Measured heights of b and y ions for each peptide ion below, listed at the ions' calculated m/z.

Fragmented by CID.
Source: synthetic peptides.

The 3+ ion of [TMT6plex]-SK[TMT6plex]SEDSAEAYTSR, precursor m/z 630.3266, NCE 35
337.7337	6 (b2^2),
363.1987	3 (y3),
381.2497	6 (b3^2),
445.7710	35 (b4^2),
526.2620	6 (y4),
546.8005	21 (b6^2),
597.2991	47 (y5),
608.2598	3 (y11^2),
646.8403	74 (b8^2),
682.3589	97 (b9^2),
726.3417	12 (y6),
763.8906	26 (b10^2),
797.3788	9 (y7),
814.4144	12 (b11^2),
857.9304	29 (b12^2),
884.4108	100 (y8),
999.4378	15 (y9),
1215.5125	3 (y11)

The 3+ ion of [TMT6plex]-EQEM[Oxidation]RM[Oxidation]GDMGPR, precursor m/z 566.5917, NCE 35
460.2337	100 (y4),
541.7307	21 (y9^2),
616.3140	36 (b3),
619.7708	93 (b8^2)

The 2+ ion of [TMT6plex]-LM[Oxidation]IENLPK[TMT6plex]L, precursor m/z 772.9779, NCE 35
343.2543	17 (b1),
586.4125	100 (y3),
699.4966	17 (y4),
707.4306	67 (b8^2),
732.4163	50 (b4),
813.5396	33 (y5),
942.5822	33 (y6),
959.5433	50 (b6),
1055.6663	17 (y7)

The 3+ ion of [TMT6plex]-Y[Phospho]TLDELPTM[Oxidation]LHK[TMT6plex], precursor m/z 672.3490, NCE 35
257.1710	18 (y2^2),
313.7130	7 (y3^2),
376.2757	55 (y1),
387.2307	15 (y4^2),
437.7545	8 (y5^2),
473.1999	9 (b1),
486.2809	64 (y6^2),
513.3347	68 (y2),
542.8229	79 (y7^2),
574.2476	6 (b2),
607.3442	28 (y8^2),
626.4187	30 (y3),
664.8577	1 (y9^2),
687.3316	9 (b3),
721.3997	2 (y10^2),
771.9236	5 (y11^2),
773.4541	6 (y4),
802.3586	44 (b4),
820.3857	23 (b11^2),
874.5018	6 (y5),
931.4011	54 (b5),
971.5546	12 (y6),
1044.4852	100 (b6),
1502.7051	2 (b10)

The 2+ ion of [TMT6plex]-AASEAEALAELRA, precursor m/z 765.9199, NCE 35
246.1561	3 (y2),
301.2073	24 (b1),
359.2401	52 (y3),
372.2444	23 (b2),
459.2765	16 (b3),
472.2640	5 (y9^2),
488.2827	6 (y4),
559.3198	13 (y5),
580.3013	4 (y11^2),
588.3190	38 (b4),
615.8199	11 (y12^2),
659.3562	36 (b5),
672.4039	31 (y6),
721.3961	88 (b12^2),
743.4410	100 (y7),
788.3987	50 (b6),
859.4359	56 (b7),
872.4836	16 (y8),
943.5208	42 (y9),
972.5200	46 (b8),
1043.5570	29 (b9),
1072.5634	12 (y10),
1159.5953	34 (y11),
1172.5996	64 (b10),
1230.6324	37 (y12),
1285.6837	5 (b11)

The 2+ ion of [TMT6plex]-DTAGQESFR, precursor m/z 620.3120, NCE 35
175.1190	3 (y1),
322.1874	3 (y2),
345.1971	57 (b1),
409.2194	69 (y3),
446.2448	16 (b2),
517.2819	32 (b3),
538.2620	6 (y4),
574.3034	20 (b4),
666.3206	3 (y5),
702.3620	40 (b5),
723.3420	23 (y6),
794.3792	32 (y7),
831.4046	94 (b6),
895.4268	100 (y8),
918.4366	41 (b7),
1065.5050	21 (b8)

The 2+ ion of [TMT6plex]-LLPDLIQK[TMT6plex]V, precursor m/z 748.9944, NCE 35
343.2543	39 (b1),
456.3383	50 (b2),
475.3441	9 (y2),
521.3289	2 (y7^2),
577.8710	4 (y8^2),
603.4027	13 (y3),
668.4180	35 (b4),
690.4550	27 (b8^2),
716.4868	8 (y4),
781.5021	7 (b5),
829.5709	38 (y5),
894.5862	9 (b6),
944.5978	3 (y6),
1022.6448	4 (b7),
1041.6505	100 (y7),
1154.7346	23 (y8)

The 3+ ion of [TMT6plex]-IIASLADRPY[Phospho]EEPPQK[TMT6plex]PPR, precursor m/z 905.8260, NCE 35
272.1717	2 (y2),
343.2543	13 (b1),
369.2245	15 (y3),
456.3383	15 (b2),
476.3005	8 (y6^2),
524.8269	44 (y7^2),
527.3754	13 (b3),
535.3320	31 (b8^2),
583.8584	17 (b9^2),
589.3481	6 (y8^2),
614.4075	9 (b4),
705.3732	7 (b10^2),
726.4824	19 (y4),
727.4915	12 (b5),
769.8945	29 (b11^2),
775.3843	17 (y10^2),
798.5287	24 (b6),
823.9107	27 (y11^2),
834.4158	97 (b12^2),
854.5410	53 (y5),
882.9422	37 (b13^2),
913.5556	37 (b7),
931.4686	6 (b14^2),
951.5937	15 (y6),
959.4747	9 (y13^2),
994.9933	6 (y14^2),
995.4979	14 (b15^2),
1048.6465	100 (y7),
1051.5353	10 (y15^2),
1069.6567	17 (b8),
1095.0513	15 (y16^2),
1130.5698	15 (y17^2),
1166.7095	6 (b9),
1174.1268	50 (b16^2),
1177.6891	16 (y8),
1187.1119	27 (y18^2),
1222.6532	17 (b17^2),
1271.1796	8 (b18^2),
1306.7317	3 (y9),
1538.7817	2 (b11),
1549.7614	9 (y10),
1646.8141	9 (y11),
1667.8243	12 (b12)

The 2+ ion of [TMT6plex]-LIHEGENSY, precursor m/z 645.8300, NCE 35
269.1132	2 (y2),
343.2543	5 (b1),
361.7236	4 (b4^2),
383.1561	3 (y3),
390.2343	6 (b5^2),
454.7556	24 (b6^2),
456.3383	16 (b2),
512.1987	82 (y4),
555.2931	100 (b8^2),
569.2202	2 (y5),
593.3973	30 (b3),
698.2628	7 (y6),
722.4398	22 (b4),
779.4613	6 (b5),
835.3217	9 (y7),
908.5039	19 (b6),
948.4058	2 (y8),
1022.5468	2 (b7)

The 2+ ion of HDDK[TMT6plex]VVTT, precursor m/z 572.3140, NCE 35
221.1132	2 (y2),
253.0931	7 (b2),
363.1926	6 (b4^2),
368.1201	5 (b3),
388.7576	1 (y5^2),
412.7268	32 (b5^2),
419.2500	2 (y4),
446.2711	2 (y6^2),
462.2610	100 (b6^2),
503.7845	43 (y7^2),
512.7849	75 (b7^2),
725.3780	3 (b4),
776.5079	5 (y5),
824.4464	2 (b5),
891.5349	7 (y6),
923.5148	3 (b6),
1006.5618	5 (y7)